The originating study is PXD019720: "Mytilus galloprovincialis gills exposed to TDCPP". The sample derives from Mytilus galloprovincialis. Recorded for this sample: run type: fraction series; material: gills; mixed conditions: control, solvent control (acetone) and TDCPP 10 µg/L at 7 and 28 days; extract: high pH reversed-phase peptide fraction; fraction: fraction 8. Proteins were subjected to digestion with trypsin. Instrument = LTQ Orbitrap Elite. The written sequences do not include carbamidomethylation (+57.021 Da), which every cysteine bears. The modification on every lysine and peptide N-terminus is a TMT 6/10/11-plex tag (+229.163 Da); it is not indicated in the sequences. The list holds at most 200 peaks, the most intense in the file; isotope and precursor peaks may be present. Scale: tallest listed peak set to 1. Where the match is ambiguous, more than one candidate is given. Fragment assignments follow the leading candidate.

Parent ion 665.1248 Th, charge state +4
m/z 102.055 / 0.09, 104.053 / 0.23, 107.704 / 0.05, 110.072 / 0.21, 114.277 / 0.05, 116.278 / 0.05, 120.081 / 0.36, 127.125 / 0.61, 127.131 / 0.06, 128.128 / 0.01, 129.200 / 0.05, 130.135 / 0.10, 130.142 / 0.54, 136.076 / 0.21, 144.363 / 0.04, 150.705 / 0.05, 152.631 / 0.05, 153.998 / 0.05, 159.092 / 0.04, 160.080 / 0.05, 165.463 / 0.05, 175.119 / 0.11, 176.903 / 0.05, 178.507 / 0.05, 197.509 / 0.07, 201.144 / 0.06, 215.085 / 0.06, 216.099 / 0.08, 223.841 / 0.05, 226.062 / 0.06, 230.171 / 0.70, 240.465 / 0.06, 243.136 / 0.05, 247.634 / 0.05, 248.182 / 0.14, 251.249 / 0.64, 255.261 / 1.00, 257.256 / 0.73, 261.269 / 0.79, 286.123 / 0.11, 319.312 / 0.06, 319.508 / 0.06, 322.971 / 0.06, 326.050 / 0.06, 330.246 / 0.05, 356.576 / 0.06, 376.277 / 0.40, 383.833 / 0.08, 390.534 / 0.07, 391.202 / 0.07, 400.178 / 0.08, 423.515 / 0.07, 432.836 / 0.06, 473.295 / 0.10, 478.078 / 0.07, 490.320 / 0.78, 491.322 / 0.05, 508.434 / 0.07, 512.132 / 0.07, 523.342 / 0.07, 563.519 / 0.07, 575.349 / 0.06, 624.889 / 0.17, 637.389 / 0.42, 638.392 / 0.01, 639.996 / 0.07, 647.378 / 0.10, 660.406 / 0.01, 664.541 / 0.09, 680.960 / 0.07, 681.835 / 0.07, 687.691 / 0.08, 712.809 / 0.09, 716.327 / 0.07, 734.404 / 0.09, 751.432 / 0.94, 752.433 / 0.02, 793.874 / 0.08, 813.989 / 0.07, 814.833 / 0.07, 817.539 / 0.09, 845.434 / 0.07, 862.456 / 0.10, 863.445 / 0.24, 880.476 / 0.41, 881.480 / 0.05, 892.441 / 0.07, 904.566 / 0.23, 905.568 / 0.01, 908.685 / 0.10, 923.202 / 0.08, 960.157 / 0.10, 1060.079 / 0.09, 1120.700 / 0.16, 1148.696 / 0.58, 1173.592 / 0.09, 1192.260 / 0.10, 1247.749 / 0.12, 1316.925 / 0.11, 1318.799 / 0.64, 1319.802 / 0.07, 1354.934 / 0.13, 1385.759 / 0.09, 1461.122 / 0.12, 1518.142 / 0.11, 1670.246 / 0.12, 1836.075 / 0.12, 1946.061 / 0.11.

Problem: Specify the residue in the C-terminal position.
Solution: Lysine, K.

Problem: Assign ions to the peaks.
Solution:
y1	376.277
y2	490.320
y3	637.389
y4	751.432
y5	880.476
b3	817.539
b4	904.566
b6	1148.696
b8	1318.799
y2-NH3	473.295
y4-NH3	734.404
y5-H2O	862.456
y5-NH3	863.445
a6	1120.700
Imm-E	102.055
Imm-M	104.053
Imm-F	120.081
tag ion	230.171
tag reporter	127.125
tag reporter	127.131
tag reporter	128.128
tag reporter	130.135
tag reporter	130.142
y2 iso1	491.322
y3 iso1	638.392
y4 iso1	752.433
y5 iso1	881.480
b4 iso1	905.568
b8 iso1	1319.802

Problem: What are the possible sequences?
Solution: KVMSPFVAMTNIENFNK [confident, 99%]

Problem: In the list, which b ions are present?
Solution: b3, b4, b6 and b8.

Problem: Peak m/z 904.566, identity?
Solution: The ion b4 accounts for m/z 904.566: the first 4 residues (KVMS), charge 1+.